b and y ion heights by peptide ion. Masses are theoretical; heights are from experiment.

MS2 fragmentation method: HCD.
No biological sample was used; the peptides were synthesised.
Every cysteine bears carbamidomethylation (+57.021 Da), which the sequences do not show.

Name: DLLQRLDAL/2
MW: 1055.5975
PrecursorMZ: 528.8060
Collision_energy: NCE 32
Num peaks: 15
132.1019 27 y1
203.1390 18 y2
229.1183 52 b2
313.6847 4 b5^2
318.1660 1 y3
342.2024 5 b3
414.7505 6 y7^2
427.7402 1 b7^2
587.3511 25 y5
626.3621 34 b5
715.4097 85 y6
739.4461 9 b6
828.4938 100 y7
854.4730 50 b7
925.5101 22 b8

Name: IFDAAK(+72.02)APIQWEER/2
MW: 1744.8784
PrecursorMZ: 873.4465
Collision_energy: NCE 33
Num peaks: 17
175.1190 22 y1
261.1598 7 b2
304.1616 11 y2
376.1867 20 b3
433.2041 4 y3
447.2238 6 b4
518.2609 6 b5
619.2834 9 y4
718.3770 3 b6
747.3420 6 y5
860.4261 3 y6
957.4789 100 y7
1028.5160 66 y8
1228.6321 37 y9
1299.6692 21 y10
1370.7063 9 y11
1485.7333 16 y12

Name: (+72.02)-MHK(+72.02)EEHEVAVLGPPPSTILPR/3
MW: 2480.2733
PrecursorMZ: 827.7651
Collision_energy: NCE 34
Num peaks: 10
175.1190 19 y1
272.1717 11 y2
385.2558 4 y3
392.2398 6 y7^2
440.7662 40 y8^2
599.3875 4 y5
686.4196 5 y6
783.4723 20 y7
799.3291 5 b5
880.5251 100 y8

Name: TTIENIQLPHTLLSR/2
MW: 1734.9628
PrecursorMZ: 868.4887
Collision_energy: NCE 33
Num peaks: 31
175.1190 12 y1
203.1026 12 b2
262.1510 6 y2
316.1867 4 b3
375.2350 7 y3
412.2429 2 y7^2
445.2293 6 b4
468.7849 1 y8^2
488.3191 5 y4
532.8142 1 y9^2
559.2722 6 b5
589.3562 8 y10^2
589.3668 8 y5
646.3777 2 y11^2
672.3563 8 b6
710.8990 3 y12^2
726.4257 5 y6
767.4410 4 y13^2
800.4149 2 b7
823.4785 100 y7
913.4989 1 b8
936.5625 31 y8
1064.6211 51 y9
1147.6106 1 b10
1177.7052 16 y10
1248.6583 1 b11
1291.7480 18 y11
1361.7423 1 b12
1420.7906 13 y12
1474.8264 1 b13
1533.8748 3 y13

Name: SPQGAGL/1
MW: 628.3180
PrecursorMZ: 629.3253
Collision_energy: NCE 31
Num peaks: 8
185.0921 31 b2
189.1234 21 y2
313.1506 27 b3
370.1721 77 b4
441.2092 100 b5
445.2405 22 y5
498.2307 23 b6
542.2933 47 y6

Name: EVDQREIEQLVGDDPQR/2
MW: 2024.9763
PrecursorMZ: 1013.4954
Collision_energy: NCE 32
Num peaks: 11
175.1190 7 y1
400.2303 100 y3
515.2573 20 y4
687.3057 3 y6
841.9265 33 y14^2
899.4581 2 y8
948.9741 3 y16^2
999.4742 3 b8
1027.5167 3 y9
1511.7336 8 b13
1626.7606 15 b14

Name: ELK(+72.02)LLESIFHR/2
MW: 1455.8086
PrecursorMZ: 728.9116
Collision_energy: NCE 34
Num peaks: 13
175.1190 90 y1
243.1339 16 b2
312.1779 15 y2
443.2500 66 b3
459.2463 24 y3
556.3341 13 b4
572.3303 10 y4
607.8482 8 y9^2
659.3624 51 y5
788.4050 82 y6
901.4890 97 y7
1014.5731 100 y8
1214.6892 26 y9

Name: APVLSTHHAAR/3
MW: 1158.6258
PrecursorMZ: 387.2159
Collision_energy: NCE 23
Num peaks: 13
169.0972 17 b2
227.6297 8 y4^2
268.1656 6 b3
296.1591 4 y5^2
317.1932 6 y3
346.6830 4 y6^2
390.1990 31 y7^2
446.7410 79 y8^2
454.2521 10 y4
496.2752 100 y9^2
544.8016 31 y10^2
591.3110 2 y5
779.3907 6 y7

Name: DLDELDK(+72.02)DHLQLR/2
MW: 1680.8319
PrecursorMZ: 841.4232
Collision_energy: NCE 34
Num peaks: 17
175.1190 94 y1
229.1183 50 b2
288.2030 41 y2
344.1452 40 b3
416.2616 29 y3
473.1878 26 b4
491.2774 14 y7^2
529.3456 25 y4
548.7909 19 y8^2
605.3329 18 y9^2
666.4045 73 y5
781.4315 31 y6
981.5476 25 y7
1096.5746 100 y8
1209.6586 42 y9
1338.7012 15 y10
1453.7281 28 y11

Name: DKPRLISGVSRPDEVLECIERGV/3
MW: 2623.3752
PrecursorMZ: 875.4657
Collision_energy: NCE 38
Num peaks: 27
118.0863 21 y1
175.1077 29 y2
244.1292 17 b2
331.2088 88 y3
460.2514 21 y4
483.7902 12 b9^2
497.2831 17 b4
573.3355 25 y5
605.3568 33 b11^2
653.8831 100 b12^2
711.3966 100 b13^2
733.3661 79 y6
775.9179 33 b14^2
810.4832 17 b7
825.4521 50 b15^2
862.4088 54 y7
867.5047 29 b8
881.9941 25 b16^2
946.5154 54 b17^2
951.4729 42 y17^2
975.4928 79 y8
1008.0150 54 y18^2
1026.5308 29 b18^2
1064.5570 42 y19^2
1074.5612 38 y9
1203.6038 79 y10
1415.6835 29 y12